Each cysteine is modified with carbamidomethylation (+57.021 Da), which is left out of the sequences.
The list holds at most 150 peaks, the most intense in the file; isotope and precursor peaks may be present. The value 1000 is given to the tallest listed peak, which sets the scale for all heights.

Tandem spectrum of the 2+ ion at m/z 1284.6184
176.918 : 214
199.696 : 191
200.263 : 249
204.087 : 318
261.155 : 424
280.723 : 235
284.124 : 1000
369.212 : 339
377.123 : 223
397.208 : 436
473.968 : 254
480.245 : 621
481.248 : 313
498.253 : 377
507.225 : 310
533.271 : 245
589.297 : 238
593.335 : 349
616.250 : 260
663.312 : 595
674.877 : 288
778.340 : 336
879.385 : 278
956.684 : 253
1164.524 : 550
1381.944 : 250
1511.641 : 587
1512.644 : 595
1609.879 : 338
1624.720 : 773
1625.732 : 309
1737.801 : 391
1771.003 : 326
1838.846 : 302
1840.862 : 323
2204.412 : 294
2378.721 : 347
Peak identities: 261.155 y2, 507.225 y4, 663.312 y6, 778.340 y7, 879.385 y8, 1164.524 y11, 1511.641 y14, 1624.720 y15, 1737.801 y16, 1838.846 y17, 284.124 int PDA, 397.208 int IPDA, 498.253 int PDALT, 1512.644 y14 iso1, 1625.732 y15 iso1
Proposed peptide: YGIPDALTILSEMGEVTDGVMDNK (0.90)
Mods: none; Formula: C110H178N26O40S2; Precursor mass error: +3.4 ppm; Intensity explained: 53%; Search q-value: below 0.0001; Protein match: PAT complex subunit CCDC47 (ccdc47, A0A8C4EVU1); Position in protein: 322-345; Species: Dicentrarchus labrax

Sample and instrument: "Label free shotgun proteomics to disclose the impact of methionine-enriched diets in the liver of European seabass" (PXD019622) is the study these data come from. The sample was prepared from Dicentrarchus labrax. Sample details: material: liver; time: 85 days of feeding. Proteins were subjected to digestion with trypsin. Measurements were performed with Q Exactive as the instrument.